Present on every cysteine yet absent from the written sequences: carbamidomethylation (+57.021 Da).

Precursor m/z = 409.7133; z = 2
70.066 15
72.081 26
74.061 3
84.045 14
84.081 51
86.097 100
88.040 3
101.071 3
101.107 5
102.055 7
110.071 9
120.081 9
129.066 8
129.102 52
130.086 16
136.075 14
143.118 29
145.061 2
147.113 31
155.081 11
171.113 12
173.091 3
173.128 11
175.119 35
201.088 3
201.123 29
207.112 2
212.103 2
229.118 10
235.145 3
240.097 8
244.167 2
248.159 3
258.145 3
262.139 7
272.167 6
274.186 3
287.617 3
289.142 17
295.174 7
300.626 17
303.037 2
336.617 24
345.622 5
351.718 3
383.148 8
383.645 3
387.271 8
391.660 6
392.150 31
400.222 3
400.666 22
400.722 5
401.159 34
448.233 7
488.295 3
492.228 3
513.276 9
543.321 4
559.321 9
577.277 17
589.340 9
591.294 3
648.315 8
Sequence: AVAEAMAR - 90%
Calculated monoisotopic mass: 817.4116 Da
Precursor error: +0.5 ppm
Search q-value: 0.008
Observed mass: 817.412 Da
Order not shown by the fragments: A1-V2, A5-A7
Annotation: immonium V at 72.081, immonium E-H2O at 84.045, immonium E at 102.055, a2 at 143.118, b2 at 171.113, y1 at 175.119, y5(2+) at 289.142, y4 at 448.233, y5 at 577.277, y6 at 648.315

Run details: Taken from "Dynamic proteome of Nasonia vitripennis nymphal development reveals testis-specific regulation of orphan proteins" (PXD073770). Organism: Nasonia vitripennis. Digest: trypsin. Instrument = Q Exactive HF.